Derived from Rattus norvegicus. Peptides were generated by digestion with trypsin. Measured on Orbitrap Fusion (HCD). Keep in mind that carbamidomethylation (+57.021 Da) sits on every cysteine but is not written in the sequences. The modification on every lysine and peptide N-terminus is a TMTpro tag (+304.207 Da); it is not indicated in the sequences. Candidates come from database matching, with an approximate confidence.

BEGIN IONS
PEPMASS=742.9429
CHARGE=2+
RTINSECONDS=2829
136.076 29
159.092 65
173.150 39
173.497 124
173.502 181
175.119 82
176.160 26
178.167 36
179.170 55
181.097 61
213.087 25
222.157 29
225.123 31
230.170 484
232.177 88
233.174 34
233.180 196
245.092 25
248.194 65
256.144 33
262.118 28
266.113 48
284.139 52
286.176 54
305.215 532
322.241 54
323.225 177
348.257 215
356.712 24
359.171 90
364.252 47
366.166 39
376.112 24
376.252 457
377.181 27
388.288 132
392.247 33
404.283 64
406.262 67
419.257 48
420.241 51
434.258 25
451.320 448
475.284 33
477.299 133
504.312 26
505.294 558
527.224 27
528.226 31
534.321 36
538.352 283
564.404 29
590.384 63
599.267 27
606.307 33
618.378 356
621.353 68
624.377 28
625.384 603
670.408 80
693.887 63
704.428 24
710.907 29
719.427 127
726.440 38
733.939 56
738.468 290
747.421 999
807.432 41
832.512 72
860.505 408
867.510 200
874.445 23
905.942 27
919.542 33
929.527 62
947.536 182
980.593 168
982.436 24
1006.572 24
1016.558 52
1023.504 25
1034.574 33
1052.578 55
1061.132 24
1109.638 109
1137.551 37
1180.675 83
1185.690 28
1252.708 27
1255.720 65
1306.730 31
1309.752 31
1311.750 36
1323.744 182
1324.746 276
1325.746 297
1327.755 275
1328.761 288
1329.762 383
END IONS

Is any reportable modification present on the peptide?
No reportable modification.

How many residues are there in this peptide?
8 amino acid residues.

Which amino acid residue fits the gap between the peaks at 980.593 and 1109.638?
The difference is 129.045, which corresponds to glutamate (E), residue mass 129.043.

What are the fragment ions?
451.320 [y(1) +K], 538.352 [y(2) +S], 625.384 [y(3) +S], 738.468 [y(4) +I], 867.510 [y(5) +E], 434.258 [y(5)++], 980.593 [y(6) +L], 1109.638 [y(7) +E], 376.252 [b(1) +A], 505.294 [b(2) +E], 618.378 [b(3) +L], 747.421 [b(4) +E], 860.505 [b(5) +I], 947.536 [b(6) +S], 1034.574 [b(7) +S], 929.527 [b(6)-H2O], 1016.558 [b(7)-H2O], 348.257 [a(1)], 477.299 [a(2)], 590.384 [a(3)], 719.427 [a(4)], 832.512 [a(5)], 919.542 [a(6)], 1006.572 [a(7)], 733.939 [precursor-H2O++], 305.215 [cleaved tag]

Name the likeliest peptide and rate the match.
AELEISSK [0.99]

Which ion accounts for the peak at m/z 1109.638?
That's y(7) at m/z 1109.638, in other words the last 7 residues (ELEISSK), charge 1+.

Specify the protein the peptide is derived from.
Enhancer trap locus 4 (Etl4, A0A8I6GEH8), residues 733 to 740; the same sequence is also encoded elsewhere (other genes: 1).